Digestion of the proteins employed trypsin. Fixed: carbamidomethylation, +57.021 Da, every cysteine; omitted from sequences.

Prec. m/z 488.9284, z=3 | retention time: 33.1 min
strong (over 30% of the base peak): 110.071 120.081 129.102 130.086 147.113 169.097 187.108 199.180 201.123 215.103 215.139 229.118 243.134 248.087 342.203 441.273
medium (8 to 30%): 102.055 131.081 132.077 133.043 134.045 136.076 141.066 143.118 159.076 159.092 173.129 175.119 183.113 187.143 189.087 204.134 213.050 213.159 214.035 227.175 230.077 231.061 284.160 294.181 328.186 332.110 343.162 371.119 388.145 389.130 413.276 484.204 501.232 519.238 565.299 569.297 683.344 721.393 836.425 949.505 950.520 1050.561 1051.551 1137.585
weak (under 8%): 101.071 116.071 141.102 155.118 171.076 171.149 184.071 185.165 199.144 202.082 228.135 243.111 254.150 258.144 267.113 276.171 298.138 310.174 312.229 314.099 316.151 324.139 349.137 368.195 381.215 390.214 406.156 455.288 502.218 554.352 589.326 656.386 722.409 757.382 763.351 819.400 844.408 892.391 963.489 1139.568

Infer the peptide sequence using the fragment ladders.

Neutral mass 1463.763 Da (precursor m/z 488.9284, 3+).

Stepping through the y ions from the C-terminus, beginning from water plus a proton (19.018):
y1 147.113: +128.095 = K
y2 294.181: +147.068 = F
y3 381.215: +87.034 = S
y5 565.299: +184.084 = possibly P + S (order not shown)
y6 721.393: +156.094 = R
y7 836.425: +115.032 = D
y8 949.505: +113.080 = L/I
y9 1050.561: +101.056 = T
y10 1137.585: +87.024 = S
Gap between the last y ion and the whole peptide (MH+): 327.19 = residues left unassigned

b ions: N-terminus first, starting mass one proton (1.007):
b2 215.103: +214.096 = possibly D + V (order not shown)
b3 328.186: +113.083 = L/I

From these steps alone: (214.096 Da)LSTLDR(184.084 Da)SFK. L is written for L/I.

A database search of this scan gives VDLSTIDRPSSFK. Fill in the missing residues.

214.096: VD, 214.095 by calculation
184.084: PS, 184.085 by calculation
Peptide mass: 1463.762 Da (calculated).

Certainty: 99%
Peak identities:
- 120.08: Imm-F
- 129.10: y1-H2O
- 130.09: y1-NH3
- 147.11: y1
- 187.11: a2
- 215.10: b2
- 276.17: y2-H2O
- 294.18: y2
- 298.14: int(DLS-H2O)
- 310.17: b3-H2O
- 316.15: int(DLS)
- 328.19: b3
- 381.22: y3
- 565.30: y5
- 569.30: y10++
- 683.34: y12++
- 721.39: y6
- 819.40: y7-NH3
- 836.43: y7
- 949.51: y8
- 1050.56: y9
- 1137.59: y10